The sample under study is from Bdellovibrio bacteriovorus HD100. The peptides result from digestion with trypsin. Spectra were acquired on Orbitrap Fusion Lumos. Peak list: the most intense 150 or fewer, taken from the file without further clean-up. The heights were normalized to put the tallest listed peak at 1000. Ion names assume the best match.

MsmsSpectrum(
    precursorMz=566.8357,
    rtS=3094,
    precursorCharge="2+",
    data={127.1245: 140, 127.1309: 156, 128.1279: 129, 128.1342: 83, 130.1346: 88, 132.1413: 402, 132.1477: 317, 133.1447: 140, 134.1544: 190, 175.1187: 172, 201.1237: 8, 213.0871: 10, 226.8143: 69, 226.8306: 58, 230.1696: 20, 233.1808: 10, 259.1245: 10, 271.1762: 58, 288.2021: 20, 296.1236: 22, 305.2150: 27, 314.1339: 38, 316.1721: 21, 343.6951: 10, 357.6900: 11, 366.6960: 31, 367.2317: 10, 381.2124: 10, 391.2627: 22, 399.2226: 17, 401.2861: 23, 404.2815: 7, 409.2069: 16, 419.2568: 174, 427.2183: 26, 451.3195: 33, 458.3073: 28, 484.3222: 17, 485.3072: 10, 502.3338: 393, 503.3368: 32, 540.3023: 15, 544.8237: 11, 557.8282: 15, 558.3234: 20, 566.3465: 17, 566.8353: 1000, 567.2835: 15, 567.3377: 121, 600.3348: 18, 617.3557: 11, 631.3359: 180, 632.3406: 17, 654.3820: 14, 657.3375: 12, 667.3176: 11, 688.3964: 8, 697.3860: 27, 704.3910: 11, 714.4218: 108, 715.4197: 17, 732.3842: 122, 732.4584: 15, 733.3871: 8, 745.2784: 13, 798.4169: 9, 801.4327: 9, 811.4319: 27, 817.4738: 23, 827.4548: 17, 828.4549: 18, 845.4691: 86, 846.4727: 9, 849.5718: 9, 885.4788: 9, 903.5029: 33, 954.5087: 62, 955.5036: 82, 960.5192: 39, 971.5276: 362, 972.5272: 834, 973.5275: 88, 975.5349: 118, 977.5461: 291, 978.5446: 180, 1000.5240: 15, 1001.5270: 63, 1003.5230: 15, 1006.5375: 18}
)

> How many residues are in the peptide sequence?
Residue count: 7.

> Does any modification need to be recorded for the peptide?
Yes, it is modified: a TMTpro tag on the N-terminus.

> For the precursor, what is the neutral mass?
Applying (m/z − 1.00728) × 2 yields 1131.657 Da.

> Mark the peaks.
y1: 175.1187
y2: 288.2021
y3: 401.2861
y4: 502.3338
y5: 617.3557
b1: 419.2568
b3: 631.3359
b4: 732.3842
b5: 845.4691
y2-NH3: 271.1762
y4-H2O: 484.3222
y4-NH3: 485.3072
y5-NH3: 600.3348
y6-NH3: 697.3860
b5-H2O: 827.4548
a1: 391.2627
a4: 704.3910
a5: 817.4738
parent-H2O^2: 557.8282
parent-NH3^2: 558.3234
parent^2: 566.8353
int. PDT-H2O: 296.1236
int. PDT: 314.1339
int. PDTL: 427.2183
int. PDTLI: 540.3023
tag ion: 305.2150
tag reporter: 127.1245
tag reporter: 127.1309
tag reporter: 128.1279
tag reporter: 128.1342
tag reporter: 130.1346
tag reporter: 132.1413
tag reporter: 132.1477
tag reporter: 133.1447
tag reporter: 134.1544
y4 isotope: 503.3368
parent^2 isotope: 567.3377
b3 isotope: 632.3406
b4 isotope: 733.3871
b5-H2O isotope: 828.4549
b5 isotope: 846.4727

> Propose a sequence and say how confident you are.
[TMTpro]-NPDTLIR
Confidence: fairly high
Not ruled out: [TMTpro]-NPDTILR [very low]
The I/L forms fit the peaks equally well.

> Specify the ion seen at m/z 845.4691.
Ion b5 is the peak at m/z 845.4691: the first 5 residues (NPDTL), charge 1+.

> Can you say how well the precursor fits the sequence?
The calculated m/z is 566.8359, so the error is -0.4 ppm.